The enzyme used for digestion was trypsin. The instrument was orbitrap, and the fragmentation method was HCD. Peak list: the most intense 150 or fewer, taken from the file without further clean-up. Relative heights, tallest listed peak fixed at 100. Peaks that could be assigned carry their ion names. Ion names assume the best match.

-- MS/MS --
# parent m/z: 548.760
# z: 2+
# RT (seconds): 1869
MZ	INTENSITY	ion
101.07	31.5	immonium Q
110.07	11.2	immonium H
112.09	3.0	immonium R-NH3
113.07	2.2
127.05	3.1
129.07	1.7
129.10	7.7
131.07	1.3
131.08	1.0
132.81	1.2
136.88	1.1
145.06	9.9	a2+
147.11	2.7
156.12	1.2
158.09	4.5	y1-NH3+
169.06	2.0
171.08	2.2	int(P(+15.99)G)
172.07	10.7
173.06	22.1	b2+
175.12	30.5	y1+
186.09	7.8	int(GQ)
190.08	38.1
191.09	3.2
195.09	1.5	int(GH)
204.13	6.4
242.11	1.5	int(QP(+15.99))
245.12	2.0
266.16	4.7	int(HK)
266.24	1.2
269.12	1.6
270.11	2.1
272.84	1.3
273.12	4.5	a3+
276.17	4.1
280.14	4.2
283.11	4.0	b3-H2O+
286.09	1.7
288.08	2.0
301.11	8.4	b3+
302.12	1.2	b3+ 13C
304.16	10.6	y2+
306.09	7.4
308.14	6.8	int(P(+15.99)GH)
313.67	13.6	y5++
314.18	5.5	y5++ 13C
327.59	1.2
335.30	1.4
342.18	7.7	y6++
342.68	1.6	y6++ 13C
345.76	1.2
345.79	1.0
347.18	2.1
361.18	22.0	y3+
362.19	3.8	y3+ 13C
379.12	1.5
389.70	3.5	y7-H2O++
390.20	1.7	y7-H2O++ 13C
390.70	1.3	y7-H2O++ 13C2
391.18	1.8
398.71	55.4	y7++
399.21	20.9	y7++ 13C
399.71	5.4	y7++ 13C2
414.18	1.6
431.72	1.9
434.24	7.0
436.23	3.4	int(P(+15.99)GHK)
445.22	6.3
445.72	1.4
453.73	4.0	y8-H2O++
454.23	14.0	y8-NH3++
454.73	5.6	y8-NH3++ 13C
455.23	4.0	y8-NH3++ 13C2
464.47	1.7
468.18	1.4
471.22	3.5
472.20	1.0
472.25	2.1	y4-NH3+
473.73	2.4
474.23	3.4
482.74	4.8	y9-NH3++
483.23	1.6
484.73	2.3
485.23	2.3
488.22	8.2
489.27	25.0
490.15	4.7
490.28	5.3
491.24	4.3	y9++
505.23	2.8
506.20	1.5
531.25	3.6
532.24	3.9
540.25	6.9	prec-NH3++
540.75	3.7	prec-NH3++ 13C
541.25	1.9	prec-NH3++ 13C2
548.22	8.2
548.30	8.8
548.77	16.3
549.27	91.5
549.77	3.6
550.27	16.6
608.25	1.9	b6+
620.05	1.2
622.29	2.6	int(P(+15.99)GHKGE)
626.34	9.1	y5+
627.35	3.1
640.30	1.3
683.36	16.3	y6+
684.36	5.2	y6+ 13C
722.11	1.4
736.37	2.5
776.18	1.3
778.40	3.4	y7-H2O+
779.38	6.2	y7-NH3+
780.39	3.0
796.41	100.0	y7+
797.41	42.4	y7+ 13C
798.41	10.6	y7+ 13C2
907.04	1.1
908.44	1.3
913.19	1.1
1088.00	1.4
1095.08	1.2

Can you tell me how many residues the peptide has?
A total of 10 residues.

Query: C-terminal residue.
The residue is arginine (R).

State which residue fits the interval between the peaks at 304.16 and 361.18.
That is a gap of 57.02, so it matches glycine (G) (residue mass 57.02).

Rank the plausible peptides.
DGQP(+15.99)GHKGER (highly likely)

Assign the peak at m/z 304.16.
At m/z 304.16 the ion is y2+, which denotes the last 2 residues (ER), charge 1+.